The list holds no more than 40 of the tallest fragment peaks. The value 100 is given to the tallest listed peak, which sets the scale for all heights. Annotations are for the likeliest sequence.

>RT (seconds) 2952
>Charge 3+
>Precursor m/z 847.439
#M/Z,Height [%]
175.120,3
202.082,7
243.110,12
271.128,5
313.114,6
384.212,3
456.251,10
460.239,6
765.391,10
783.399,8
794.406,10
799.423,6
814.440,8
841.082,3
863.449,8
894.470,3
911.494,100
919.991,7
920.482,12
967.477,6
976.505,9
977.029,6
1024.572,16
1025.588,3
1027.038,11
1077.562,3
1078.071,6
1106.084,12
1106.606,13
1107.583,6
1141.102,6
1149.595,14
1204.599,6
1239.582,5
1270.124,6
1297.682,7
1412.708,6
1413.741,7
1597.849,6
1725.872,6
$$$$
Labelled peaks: y4 (460.24), y7 +PTR (814.44), y8 +P (911.49), y8^2+ (456.25), y9 +L (1024.57), y11 +C(+57.02)I (1297.68), y12 +D (1412.71), y15 +EAL (1725.87), y15^2+ (863.45), y16^2+ +L (919.99), y18^2+ +TL (1027.04), y19^2+ +T (1077.56), y20^2+ +G (1106.08), y21^2+ +S (1149.60), b3 +GNA (243.11), y8-NH3 (894.47), y21-NH3^2+ (1141.10), b4-NH3 (313.11), y19^2+ iso1 (1078.07)
Match: GNASGTTLLEALDC(+57.02)ILPPTRPTDK
Confidence: 99%
Mods: carbamidomethylation on C14
Molecular formula: C108H182N30O38S
Bond coverage: 12 of 23
Order not shown by the fragments: G1-A3, T7-L8, E10-L12, C14-I15, P18-R20, P21-K24

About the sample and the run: Organism: Homo sapiens. The sample: run type: fraction series; strain: MHCC97H; material: cells; health: hepatocellular carcinoma; method: Q Exactive, data-dependent LC-MS/MS; fraction: fraction 16. Precursors were fragmented using HCD.